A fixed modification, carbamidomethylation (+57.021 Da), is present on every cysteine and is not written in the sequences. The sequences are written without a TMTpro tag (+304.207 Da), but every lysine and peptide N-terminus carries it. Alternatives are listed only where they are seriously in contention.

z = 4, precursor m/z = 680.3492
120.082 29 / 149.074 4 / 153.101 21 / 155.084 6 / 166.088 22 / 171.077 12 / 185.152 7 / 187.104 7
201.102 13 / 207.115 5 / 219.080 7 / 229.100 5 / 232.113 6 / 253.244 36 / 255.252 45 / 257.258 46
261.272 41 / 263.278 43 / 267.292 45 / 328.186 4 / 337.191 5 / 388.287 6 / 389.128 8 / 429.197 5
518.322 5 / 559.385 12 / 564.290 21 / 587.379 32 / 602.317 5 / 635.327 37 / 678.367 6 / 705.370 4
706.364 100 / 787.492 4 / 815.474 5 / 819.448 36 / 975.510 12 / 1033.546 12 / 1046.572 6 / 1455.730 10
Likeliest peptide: SGDAAIVDMVPGKPMCVESF - strong
Mods: only the fixed ones
Chemical formula: C106[13C]14H194N24[15N]4O36S3
Calculated monoisotopic mass: 2717.3724 Da
Precursor error: -1.7 ppm
Matched intensity: 44%
Bonds covered: 7 of 19
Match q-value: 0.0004
Observed mass: 2717.368 Da
Order not shown by the fragments: S1-D3, V7-D8, M9-V10, P11-S19
What each peak is:
166.088	y(1)
1455.730	y(10)
564.290	b(3)
635.327	b(4)
706.364	b(5)
819.448	b(6)
1033.546	b(8)
678.367	a(5)
328.186	IVD internal
389.128	PMC internal
587.379	PGK internal
815.474	PGKPM internal
120.082	immonium F

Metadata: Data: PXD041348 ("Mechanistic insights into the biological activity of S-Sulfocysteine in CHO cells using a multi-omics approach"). Sample origin: Cricetulus griseus. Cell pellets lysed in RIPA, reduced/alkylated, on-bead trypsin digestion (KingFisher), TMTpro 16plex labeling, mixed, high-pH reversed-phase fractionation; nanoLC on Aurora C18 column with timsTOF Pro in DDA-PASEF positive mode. Experimental condition: run type: fraction series; strain: CHO-K1 GS; material: cells; extract: tryptic peptides, high pH reversed-phase fraction; fraction: fraction 3. The peptides come from proteins digested with trypsin. The instrument used was timsTOF Pro.